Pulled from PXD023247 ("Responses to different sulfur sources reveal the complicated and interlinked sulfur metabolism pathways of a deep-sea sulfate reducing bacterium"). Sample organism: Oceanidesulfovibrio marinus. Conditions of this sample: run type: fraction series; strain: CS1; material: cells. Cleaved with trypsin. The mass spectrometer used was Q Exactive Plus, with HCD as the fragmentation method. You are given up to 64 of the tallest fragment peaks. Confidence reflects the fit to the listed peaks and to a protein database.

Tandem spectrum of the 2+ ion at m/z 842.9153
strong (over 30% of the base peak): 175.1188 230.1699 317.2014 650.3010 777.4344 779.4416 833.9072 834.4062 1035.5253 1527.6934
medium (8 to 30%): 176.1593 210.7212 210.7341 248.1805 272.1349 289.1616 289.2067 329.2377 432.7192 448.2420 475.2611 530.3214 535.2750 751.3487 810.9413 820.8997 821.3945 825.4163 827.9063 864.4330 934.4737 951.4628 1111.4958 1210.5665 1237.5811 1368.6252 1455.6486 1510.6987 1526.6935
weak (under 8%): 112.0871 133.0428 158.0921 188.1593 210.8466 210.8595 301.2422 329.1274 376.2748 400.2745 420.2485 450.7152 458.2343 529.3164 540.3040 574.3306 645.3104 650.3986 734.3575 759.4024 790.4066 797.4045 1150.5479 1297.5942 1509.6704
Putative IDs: {"[+229.1629]-SMSDTLSC[+57.0215]VSVNR": 0.99}
Formula: C64[13C]4H118N19[15N]O25S2
Matched intensity: 60%
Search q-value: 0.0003
Order not fixed by the main ion series: none
Peak annotations: imm. R-NH3 at 112.0871; imm. C(cam) at 133.0428; y1-NH3 at 158.0921; y1 at 175.1188; whole tag at 230.1699; y2-NH3 at 272.1349; y2 at 289.1616; a1 at 289.2067; b1 at 317.2014; a2 at 420.2485; b2 at 448.2420; y4-NH3 at 458.2343; y4 at 475.2611; b3 at 535.2750; y5 at 574.3306; b4 at 650.3010; y6 at 734.3575; b5 at 751.3487; y7 at 821.3945; precursor-H2O²⁺ at 833.9072; precursor-NH3²⁺ at 834.4062; b6 at 864.4330; y8 at 934.4737; b7 at 951.4628; y9 at 1035.5253; b8 at 1111.4958; y10 at 1150.5479; b9 at 1210.5665; y11 at 1237.5811; b10 at 1297.5942; y12 at 1368.6252; b12 at 1510.6987